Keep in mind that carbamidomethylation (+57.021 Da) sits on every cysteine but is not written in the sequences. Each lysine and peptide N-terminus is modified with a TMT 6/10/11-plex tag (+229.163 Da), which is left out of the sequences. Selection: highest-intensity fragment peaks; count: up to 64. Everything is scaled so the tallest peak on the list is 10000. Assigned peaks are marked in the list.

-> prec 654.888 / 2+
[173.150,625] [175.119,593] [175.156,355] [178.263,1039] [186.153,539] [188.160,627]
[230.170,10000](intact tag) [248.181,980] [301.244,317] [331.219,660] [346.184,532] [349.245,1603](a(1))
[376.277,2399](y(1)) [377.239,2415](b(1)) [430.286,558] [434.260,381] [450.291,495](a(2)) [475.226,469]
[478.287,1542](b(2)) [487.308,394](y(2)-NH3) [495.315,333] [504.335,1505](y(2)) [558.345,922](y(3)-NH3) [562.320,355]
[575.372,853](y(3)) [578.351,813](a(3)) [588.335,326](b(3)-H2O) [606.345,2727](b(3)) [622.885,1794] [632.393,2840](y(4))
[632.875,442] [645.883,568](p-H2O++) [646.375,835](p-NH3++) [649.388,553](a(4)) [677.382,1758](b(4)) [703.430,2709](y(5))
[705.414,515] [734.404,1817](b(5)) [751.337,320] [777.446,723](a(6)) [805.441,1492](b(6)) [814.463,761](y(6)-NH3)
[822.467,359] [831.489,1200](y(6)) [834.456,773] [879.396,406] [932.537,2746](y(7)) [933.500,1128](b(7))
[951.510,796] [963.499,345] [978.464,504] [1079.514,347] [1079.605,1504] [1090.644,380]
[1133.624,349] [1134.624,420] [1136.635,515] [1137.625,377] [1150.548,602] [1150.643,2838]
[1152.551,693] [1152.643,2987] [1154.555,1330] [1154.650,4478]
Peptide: FTQAGAQK, probability 99%
PTMs: only the fixed ones; Chemical formula: C53[13C]8H99N13[15N]2O16; Explained intensity: 59%; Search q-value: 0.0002; Protein match: Zinc finger protein 638 isoform X7 (Znf638, A0A9J7H4C5); Taxon: Cricetulus griseus; Measured neutral mass: 1307.761 Da

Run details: The sample analysed here came from Cricetulus griseus. Sample conditions: tmt channels: CHO-K1-IgG cells, CHL-YN-IgG cells, lung tissue (triplicates); fraction: 12. Proteins were proteolysed with trypsin. The fragmentation method was HCD, and the measurements were made on Orbitrap Fusion Lumos.